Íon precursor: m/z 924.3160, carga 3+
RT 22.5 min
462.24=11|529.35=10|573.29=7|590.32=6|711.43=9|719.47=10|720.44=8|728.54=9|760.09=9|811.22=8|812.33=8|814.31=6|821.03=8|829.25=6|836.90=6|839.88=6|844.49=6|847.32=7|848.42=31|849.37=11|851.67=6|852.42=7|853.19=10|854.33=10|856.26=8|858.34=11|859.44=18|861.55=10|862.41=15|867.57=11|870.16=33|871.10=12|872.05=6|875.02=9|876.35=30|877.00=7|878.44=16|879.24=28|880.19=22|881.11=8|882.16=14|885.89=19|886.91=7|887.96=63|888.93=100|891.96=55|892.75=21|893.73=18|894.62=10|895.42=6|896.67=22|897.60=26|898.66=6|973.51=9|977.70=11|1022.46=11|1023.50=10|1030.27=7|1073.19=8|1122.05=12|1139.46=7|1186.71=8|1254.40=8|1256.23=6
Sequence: AQEAEAQS(ph)EDDDEDT(ph)EEEQGEEK (0.99)
PTMs: phosphorylation on S8 and phosphorylation on T15; Molecular formula: C100H153N27O61P2; Share of listed intensity explained: 35%; Bond coverage: 9 of 22; Source protein: Nucleolar MIF4G domain-containing protein 1 (NOM1, Q5C9Z4); Position in protein: 273-295; Precursor neutral mass: 2769.926 Da
Interpreted peaks: {"y4": 462.24, "b5": 529.35, "y5-17": 573.29, "y5": 590.32, "b7-17": 711.43, "y6": 719.47, "b7": 728.54, "y7": 848.42, "y7 iso1": 849.37, "b15-18^2+": 888.93, "p-98^3+": 891.96, "y16-98^2+": 973.51, "y16^2+": 1022.46, "y18-98^2+": 1073.19, "y18^2+": 1122.05, "b10": 1139.46, "y19^2+": 1186.71, "b11": 1254.40}

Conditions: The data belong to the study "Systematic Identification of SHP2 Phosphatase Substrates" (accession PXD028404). Derived from Homo sapiens. Sample details: strain: HEK293 SHP2 knockout; material: cells; genotype: SHP2 C459S/D425A substrate-trapping mutant; treatment: EGF; extract: global, PT66 phosphotyrosine antibody and PolyMAC enrichment. Protease: trypsin. How were the spectra acquired? On LTQ Orbitrap Velos, using CID. Fragments were measured at unit resolution, so match them within 0.5 m/z.